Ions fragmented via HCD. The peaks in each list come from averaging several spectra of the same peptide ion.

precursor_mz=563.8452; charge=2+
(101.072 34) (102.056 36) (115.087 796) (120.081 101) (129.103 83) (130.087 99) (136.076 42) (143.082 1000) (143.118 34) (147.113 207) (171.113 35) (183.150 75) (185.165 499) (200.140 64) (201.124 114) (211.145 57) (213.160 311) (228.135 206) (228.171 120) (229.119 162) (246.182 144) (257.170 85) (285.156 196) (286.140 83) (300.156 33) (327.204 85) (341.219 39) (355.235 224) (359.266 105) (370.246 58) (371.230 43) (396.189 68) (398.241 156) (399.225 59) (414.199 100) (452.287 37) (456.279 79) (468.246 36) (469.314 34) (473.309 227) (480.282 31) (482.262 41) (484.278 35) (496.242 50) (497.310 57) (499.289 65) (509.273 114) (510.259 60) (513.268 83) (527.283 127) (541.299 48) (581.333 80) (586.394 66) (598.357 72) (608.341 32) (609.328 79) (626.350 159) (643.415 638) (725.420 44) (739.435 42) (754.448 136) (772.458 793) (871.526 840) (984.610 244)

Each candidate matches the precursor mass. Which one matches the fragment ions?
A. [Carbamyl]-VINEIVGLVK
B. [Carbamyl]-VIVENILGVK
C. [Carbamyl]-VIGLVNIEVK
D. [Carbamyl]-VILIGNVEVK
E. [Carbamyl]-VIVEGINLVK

Final answer: E, [Carbamyl]-VIVEGINLVK. Matched fragment ions of the b and y series: 6 for A, 9 for B, 5 for C, 5 for D and 13 for E.

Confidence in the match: 99%
Assigned peaks: 147.113 = y1; 246.182 = y2; 359.266 = y3; 473.309 = y4; 586.394 = y5; 643.415 = y6; 772.458 = y7; 871.526 = y8; 984.610 = y9; 143.082 = b1; 355.235 = b3; 484.278 = b4; 541.299 = b5; 129.103 = y1-H2O; 130.087 = y1-NH3; 456.279 = y4-NH3; 754.448 = y7-H2O; 115.087 = a1; 228.171 = a2; 143.118 = int. GI-CO; 171.113 = int. GI; 185.165 = int. IV-CO; 200.140 = int. IN-CO; 201.124 = int. VE-CO; 213.160 = int. IV; 228.135 = int. IN; 229.119 = int. VE; 285.156 = int. GIN; 286.140 = int. VEG; 300.156 = int. EGI; 327.204 = int. NLV; 341.219 = int. INL; 398.241 = int. GINL; 399.225 = int. IVEG; 414.199 = int. EGIN; 102.056 = E immonium